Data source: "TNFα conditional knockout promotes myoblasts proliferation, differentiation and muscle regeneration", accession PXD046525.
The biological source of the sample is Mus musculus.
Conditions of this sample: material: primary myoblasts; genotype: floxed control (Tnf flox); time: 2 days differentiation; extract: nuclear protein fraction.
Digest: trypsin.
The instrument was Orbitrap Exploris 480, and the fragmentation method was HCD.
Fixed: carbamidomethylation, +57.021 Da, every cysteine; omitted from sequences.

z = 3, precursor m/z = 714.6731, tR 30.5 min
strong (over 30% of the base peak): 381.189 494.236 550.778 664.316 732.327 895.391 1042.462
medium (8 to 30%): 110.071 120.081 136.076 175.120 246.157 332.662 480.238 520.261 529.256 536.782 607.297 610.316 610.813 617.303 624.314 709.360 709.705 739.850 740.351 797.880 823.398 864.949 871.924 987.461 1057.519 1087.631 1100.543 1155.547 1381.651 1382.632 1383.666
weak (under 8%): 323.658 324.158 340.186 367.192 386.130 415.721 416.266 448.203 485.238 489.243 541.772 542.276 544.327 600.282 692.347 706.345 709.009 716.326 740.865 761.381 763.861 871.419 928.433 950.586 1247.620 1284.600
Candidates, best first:
#1 RPEHSGPPELFYDQNEAR [almost certain]
Mods: none | Precursor error: +2.3 ppm | Cleavages seen: 13 of 17 | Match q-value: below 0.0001 | Protein: 18S rRNA (guanine-N(7))-methyltransferase (Bud23, Q9CY21) | Species: Mus musculus | Precursor neutral mass: 2140.997 Da | Order not shown by the fragments: R1-H4, N15-E16
Interpreted peaks: 110.071: imm H; 120.081: imm F; 136.076: imm Y; 175.120: y1; 246.157: y2; 323.658: b6-18^2; 324.158: internal-PPE; 332.662: b6^2; 340.186: internal-PEL; 381.189: b7^2; 448.203: y7^2; 489.243: y4; 494.236: b9^2; 520.261: b4; 541.772: b10-18^2; 542.276: b10-18^2+i; 550.778: b10^2; 607.297: b5; 617.303: y5; 624.314: b11^2; 664.316: b6; 732.327: y6; 739.850: y12^2; 740.351: y12^2+i; 895.391: y7; 987.461: b9; 1042.462: y8; 1100.543: b10; 1155.547: y9; 1247.620: b11; 1284.600: y10; 1381.651: y11